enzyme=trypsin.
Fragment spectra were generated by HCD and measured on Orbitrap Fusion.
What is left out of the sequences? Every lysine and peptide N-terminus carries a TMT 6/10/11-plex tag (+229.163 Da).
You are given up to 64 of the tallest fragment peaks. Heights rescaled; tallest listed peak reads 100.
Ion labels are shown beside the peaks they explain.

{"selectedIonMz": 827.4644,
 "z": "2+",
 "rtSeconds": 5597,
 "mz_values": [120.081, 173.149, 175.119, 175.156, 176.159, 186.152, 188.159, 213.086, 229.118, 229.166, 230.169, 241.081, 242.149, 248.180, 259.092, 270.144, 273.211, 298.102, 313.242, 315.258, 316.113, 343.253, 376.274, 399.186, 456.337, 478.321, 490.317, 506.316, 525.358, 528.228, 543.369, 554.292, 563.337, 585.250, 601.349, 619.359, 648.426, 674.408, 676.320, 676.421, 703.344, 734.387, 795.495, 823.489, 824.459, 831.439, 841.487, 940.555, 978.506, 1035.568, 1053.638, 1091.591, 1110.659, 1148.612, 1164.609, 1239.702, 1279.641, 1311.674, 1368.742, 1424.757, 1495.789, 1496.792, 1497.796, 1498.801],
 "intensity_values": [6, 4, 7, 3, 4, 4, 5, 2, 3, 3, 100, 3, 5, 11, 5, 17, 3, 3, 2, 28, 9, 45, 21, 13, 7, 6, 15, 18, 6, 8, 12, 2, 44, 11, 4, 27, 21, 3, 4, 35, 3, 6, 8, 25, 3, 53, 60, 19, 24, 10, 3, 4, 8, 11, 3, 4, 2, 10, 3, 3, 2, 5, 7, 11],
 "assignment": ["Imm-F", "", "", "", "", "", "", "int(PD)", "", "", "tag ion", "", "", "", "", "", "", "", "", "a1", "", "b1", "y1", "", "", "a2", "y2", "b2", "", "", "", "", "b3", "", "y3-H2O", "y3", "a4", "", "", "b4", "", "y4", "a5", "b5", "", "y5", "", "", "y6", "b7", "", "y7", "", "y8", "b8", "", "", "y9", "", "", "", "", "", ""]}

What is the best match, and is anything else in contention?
{"LYGIFPDENK": "confident"}

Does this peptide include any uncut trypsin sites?
No site was missed.